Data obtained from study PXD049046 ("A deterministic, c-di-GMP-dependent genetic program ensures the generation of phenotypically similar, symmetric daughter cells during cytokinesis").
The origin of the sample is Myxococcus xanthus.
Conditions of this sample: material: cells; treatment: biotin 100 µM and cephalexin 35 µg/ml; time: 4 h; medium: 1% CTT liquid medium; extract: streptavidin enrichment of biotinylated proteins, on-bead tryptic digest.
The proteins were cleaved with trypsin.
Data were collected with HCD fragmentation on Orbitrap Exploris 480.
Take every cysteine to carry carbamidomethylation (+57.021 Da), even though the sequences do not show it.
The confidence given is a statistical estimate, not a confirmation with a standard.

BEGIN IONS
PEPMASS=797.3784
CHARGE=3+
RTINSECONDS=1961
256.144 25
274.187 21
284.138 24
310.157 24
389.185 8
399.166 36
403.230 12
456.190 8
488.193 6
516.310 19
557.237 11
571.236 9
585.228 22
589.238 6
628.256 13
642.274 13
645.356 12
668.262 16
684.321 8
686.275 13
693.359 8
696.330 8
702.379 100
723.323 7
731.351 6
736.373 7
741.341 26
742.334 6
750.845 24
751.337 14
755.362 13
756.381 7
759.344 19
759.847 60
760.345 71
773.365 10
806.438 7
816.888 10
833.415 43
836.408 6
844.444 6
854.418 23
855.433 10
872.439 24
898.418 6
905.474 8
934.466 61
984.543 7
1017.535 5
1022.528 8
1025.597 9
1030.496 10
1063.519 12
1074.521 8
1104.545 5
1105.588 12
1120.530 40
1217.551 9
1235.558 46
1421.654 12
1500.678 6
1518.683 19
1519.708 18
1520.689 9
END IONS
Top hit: VASDDGTLLPWDGETMGELEVR (0.99)
Chemical formula: C102H160N26O38S
Monoisotopic mass: 2389.1108 Da
Bond coverage: 14 of 21
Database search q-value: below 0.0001
Residues whose order the peaks leave open: V1-D5, G6-L8, V21-R22
Assignments: y2 (274.187), y3 (403.230), y4 (516.310), y5 (645.356), y6 (702.379), y7 (833.415), y8 (934.466), y9 (1063.519), y10 (1120.530), y11 (1235.558), y12 (1421.654), y13 (1518.683), y13++ (759.847), b5 (488.193), b8 (759.344), b9 (872.439), y11-H2O (1217.551), y13-H2O (1500.678), y13-H2O++ (750.845), y13-NH3++ (751.337), b7-H2O (628.256), b8-H2O (741.341), b9-H2O (854.418), a9 (844.444), internal-PW-CO (256.144), internal-PW (284.138), internal-PWD (399.166), internal-PWDG (456.190), internal-PWDGE (585.228), internal-PWDGET (686.275), y13++ 13C (760.345)